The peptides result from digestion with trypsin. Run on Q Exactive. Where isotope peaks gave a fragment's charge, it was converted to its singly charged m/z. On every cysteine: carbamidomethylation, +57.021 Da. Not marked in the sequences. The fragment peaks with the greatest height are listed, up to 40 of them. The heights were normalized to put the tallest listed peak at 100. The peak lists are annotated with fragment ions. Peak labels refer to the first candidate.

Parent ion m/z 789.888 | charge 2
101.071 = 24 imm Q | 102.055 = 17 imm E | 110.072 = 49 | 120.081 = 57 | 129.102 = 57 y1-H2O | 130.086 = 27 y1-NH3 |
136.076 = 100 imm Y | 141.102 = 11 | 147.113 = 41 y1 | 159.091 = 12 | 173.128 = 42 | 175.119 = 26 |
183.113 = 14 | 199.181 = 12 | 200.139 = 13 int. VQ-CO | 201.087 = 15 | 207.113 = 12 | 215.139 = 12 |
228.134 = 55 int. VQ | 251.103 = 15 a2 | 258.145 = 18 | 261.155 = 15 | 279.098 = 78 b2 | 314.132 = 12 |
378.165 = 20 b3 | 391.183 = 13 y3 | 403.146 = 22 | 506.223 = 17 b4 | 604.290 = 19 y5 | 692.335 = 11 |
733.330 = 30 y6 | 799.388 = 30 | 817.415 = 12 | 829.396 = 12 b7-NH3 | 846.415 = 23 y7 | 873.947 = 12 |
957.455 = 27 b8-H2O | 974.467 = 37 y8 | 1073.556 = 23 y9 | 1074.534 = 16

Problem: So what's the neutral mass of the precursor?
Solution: From (m/z − 1.00728) × 2 we get 1577.761 Da.

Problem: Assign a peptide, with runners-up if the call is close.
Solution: YDVQVQIENVEDK, probability 99%